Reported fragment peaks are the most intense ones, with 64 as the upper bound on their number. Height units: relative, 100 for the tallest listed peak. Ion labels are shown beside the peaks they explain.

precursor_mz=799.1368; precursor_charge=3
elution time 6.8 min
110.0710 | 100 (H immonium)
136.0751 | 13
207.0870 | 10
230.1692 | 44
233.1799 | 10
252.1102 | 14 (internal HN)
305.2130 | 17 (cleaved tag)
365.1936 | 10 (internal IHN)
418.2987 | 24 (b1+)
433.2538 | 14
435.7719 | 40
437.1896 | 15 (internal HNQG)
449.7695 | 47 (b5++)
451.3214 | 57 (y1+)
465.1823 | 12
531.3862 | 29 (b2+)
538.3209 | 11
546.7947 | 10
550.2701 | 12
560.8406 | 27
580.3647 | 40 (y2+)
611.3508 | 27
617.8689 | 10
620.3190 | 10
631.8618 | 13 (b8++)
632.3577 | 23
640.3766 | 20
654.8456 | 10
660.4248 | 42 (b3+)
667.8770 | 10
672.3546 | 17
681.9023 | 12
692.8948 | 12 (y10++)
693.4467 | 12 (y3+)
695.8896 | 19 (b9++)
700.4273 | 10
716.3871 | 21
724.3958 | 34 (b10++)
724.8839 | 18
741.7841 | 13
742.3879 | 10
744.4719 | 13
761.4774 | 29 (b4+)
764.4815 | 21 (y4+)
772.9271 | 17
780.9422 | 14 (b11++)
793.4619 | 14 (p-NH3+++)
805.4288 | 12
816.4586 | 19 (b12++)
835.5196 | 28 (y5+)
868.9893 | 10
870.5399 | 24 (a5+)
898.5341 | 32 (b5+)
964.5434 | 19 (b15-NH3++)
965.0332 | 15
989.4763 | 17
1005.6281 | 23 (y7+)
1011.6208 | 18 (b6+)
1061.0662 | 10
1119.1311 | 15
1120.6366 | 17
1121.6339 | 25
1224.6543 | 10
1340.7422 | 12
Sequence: [TMTpro]-LLETHIHNQGLAAIEK[TMTpro] (99%)
Molecular formula: C95[13C]14H181N25[15N]4O30
Calculated monoisotopic mass: 2394.3880 Da
Observed mass: 2394.389 Da

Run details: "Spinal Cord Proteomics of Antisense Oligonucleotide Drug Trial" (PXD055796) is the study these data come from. Sample: Homo sapiens. Sample conditions: run type: fraction series; material: spinal cord tissue; extract: high-pH reversed-phase peptide fraction; fraction: 05. The protease used was trypsin. The fragmentation method was HCD, and the measurements were made on Orbitrap Astral.